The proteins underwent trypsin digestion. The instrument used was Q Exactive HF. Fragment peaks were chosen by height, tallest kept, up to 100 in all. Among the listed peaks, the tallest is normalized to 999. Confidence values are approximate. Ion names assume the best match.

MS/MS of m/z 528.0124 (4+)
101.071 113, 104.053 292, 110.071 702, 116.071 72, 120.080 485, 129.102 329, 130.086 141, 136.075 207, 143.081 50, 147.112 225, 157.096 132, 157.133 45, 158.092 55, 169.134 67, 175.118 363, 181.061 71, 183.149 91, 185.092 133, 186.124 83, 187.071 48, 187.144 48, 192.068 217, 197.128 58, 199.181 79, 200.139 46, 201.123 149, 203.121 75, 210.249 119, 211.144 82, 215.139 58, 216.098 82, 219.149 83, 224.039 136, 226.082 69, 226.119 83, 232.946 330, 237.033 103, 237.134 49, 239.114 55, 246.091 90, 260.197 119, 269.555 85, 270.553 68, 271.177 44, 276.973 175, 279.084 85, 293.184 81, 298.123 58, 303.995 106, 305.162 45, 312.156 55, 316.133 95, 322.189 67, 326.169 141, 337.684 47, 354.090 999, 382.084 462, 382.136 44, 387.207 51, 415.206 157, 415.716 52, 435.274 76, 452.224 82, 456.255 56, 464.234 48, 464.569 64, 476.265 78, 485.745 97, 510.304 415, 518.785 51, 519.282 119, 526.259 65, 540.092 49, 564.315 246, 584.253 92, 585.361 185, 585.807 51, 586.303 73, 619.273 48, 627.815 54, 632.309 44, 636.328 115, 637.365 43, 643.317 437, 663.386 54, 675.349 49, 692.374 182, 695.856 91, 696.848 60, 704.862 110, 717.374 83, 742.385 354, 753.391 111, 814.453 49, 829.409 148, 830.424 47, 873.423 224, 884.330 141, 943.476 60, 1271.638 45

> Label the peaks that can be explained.
- 101.071: a1
- 104.053: immonium M
- 110.071: immonium H
- 120.080: immonium F
- 158.092: y1-17
- 175.118: y1
- 216.098: a2
- 226.082: b2-18
- 305.162: y2-17
- 322.189: y2
- 337.684: y5-18^2
- 435.274: y3
- 452.224: internal NVHT
- 564.315: y4
- 584.253: b5-18
- 585.807: y9^2
- 627.815: y10-17^2
- 636.328: y10^2
- 675.349: y5-17
- 692.374: y5
- 695.856: y11-18^2
- 704.862: y11^2
- 943.476: y7
- 1271.638: y10

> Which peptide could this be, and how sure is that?
QDIMNVHTNINHQEIFR, very strong

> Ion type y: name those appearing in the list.
y1, y2, y3, y4, y5, y7, y9, y10 and y11.

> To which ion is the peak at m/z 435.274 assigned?
At m/z 435.274: y3, corresponding to the last 3 residues (IFR), charge 1+.